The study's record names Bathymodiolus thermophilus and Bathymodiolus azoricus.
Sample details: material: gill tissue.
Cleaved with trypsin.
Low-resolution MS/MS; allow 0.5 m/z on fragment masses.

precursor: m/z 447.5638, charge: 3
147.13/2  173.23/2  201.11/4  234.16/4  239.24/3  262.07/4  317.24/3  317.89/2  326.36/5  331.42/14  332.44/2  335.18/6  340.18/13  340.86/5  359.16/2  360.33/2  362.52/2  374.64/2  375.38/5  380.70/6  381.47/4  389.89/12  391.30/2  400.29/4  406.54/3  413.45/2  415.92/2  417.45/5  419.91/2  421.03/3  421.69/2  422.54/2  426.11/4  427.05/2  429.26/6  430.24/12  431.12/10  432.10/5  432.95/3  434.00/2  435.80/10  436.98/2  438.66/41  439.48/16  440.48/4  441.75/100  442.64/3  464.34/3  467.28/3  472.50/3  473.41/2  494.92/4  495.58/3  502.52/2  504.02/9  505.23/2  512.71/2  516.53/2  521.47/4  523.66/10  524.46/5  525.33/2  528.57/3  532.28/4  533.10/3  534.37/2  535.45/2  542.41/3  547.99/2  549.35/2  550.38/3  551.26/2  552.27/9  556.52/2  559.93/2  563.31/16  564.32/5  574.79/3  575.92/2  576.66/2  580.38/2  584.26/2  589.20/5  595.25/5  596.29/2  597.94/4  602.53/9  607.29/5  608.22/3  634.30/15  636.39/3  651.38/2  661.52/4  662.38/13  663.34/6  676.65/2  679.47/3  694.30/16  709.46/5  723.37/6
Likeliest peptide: HTVFGHVVEGMK (99%)
Modifications: none; Monoisotopic mass: 1339.6707 Da; Error: -0.8 ppm; Backbone bonds with an ion: 6 of 11; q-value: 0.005; Observed mass: 1339.670 Da
Ions assigned: 147.13 is y(1) | 335.18 is y(3) | 563.31 is y(5) | 662.38 is y(6) | 552.27 is y(10) 2+ | 602.53 is y(11) 2+ | 340.18 is b(6) 2+ | 389.89 is b(7) 2+ | 504.02 is b(9) 2+ | 430.24 is b(8)-H2O 2+ | 331.42 is b(6)-H2O 2+ or y(6) 2+ | 441.75 is precursor-H2O 3+ | 564.32 is y(5) iso1 | 663.34 is y(6) iso1